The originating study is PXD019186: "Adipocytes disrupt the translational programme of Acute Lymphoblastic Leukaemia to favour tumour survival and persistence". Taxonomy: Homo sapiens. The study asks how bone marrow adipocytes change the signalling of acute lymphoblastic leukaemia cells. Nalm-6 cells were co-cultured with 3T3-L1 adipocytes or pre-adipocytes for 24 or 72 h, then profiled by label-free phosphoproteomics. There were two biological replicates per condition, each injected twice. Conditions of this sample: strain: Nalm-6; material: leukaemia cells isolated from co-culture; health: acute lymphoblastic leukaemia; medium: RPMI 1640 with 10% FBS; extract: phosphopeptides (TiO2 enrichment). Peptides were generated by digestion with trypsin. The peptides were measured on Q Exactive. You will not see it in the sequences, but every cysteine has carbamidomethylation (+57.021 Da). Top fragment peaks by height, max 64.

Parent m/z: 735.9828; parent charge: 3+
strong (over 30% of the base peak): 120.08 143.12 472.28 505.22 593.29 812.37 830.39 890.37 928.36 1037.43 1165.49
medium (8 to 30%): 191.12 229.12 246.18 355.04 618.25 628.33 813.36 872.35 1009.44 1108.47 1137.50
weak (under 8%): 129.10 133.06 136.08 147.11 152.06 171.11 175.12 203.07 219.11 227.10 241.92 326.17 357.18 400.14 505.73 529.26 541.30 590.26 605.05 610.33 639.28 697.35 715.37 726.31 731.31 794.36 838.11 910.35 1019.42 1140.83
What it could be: {"FAMMHGGTGFAGIDSSS[Phospho]PEVK": "probable"}
Calculated mass: 2204.9272 Da | Precursor mass error: -0.3 ppm | Backbone bonds with an ion: 12 of 20 | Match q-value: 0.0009 | Protein: Poly(rC)-binding protein 1 (PCBP1, Q15365) | Protein positions: 248-268 | Neutral mass: 2204.927 Da | Specificity: one end was not made by the enzyme
Fragment matches: 120.08: imm F | 129.10: y1-H2O | 143.12: int(GI-CO) | 147.11: y1 | 171.11: int(GI) | 191.12: a2 | 203.07: int(DS) | 219.11: b2 | 227.10: int(PE) | 246.18: y2 | 326.17: int(PEV) | 357.18: int(AGID) | 400.14: int(MMH) | 472.28: y4 | 541.30: y5-H3PO4 | 590.26: a5 | 618.25: b5 | 628.33: y6-H3PO4 | 639.28: y5 | 715.37: y7-H3PO4 | 726.31: y6 | 830.39: y8-H3PO4 | 872.35: b9-H2O | 890.37: b9 | 910.35: y8-H2O | 928.36: y8 | 1009.44: a10 | 1019.42: b10-H2O | 1037.43: b10 | 1108.47: b11 | 1137.50: a12 | 1165.49: b12